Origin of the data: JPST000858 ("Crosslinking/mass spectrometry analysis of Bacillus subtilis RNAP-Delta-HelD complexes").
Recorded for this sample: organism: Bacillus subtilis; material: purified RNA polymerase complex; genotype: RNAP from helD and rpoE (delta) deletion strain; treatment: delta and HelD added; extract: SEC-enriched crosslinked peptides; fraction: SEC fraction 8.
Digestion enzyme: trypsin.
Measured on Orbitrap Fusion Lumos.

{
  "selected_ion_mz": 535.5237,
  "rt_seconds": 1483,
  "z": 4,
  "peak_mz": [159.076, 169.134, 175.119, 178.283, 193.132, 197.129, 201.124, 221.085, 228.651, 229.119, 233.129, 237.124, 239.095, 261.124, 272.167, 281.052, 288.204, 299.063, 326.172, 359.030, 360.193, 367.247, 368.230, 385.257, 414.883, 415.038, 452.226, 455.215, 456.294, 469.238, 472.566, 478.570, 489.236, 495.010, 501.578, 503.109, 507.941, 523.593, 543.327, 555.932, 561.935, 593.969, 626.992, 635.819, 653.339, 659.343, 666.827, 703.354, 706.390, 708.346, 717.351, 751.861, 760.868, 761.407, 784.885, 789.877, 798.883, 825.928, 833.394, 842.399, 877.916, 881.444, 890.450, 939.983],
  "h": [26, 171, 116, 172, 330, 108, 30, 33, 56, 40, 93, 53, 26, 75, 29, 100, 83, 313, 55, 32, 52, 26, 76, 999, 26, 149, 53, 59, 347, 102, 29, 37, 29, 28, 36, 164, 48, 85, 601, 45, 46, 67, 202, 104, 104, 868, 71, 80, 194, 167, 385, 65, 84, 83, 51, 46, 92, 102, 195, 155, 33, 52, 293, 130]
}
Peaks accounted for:
385.26: y3
659.34: y17+++
543.33: y5
717.35: b12++
456.29: y4
193.13: y3++
890.45: y15++
626.99: y16+++
706.39: y6
169.13: PV-CO internal
708.35: b12-H2O++
842.40: b14++
939.98: y16++
175.12: y1
197.13: PV internal
825.93: y14++
233.13: a2
798.88: b13++
761.41: y13++
288.20: y2
368.23: y3-NH3
261.12: b2
666.83: b11++
593.97: y15+++
455.22: PVEE internal
228.65: y4++
326.17: PVE internal
360.19: b3
881.44: y15-H2O++
507.94: y13+++
561.94: b14+++
789.88: b13-H2O++
229.12: VE internal
478.57: b12+++
877.92: b15++
201.12: VT internal
272.17: y5++
489.24: b4
367.25: y3-H2O
159.08: SA internal
Likeliest peptide: YPVEESKERDVTYSAPLR
Reliability: 0.99
Mods: none | Formula: C94H147N25O32 | Theoretical neutral mass: 2138.0644 Da | Intensity explained: 75% | Cleavages seen: 12 of 17 | Observed mass: 2138.066 Da | Residues the ladder does not order: S6-V11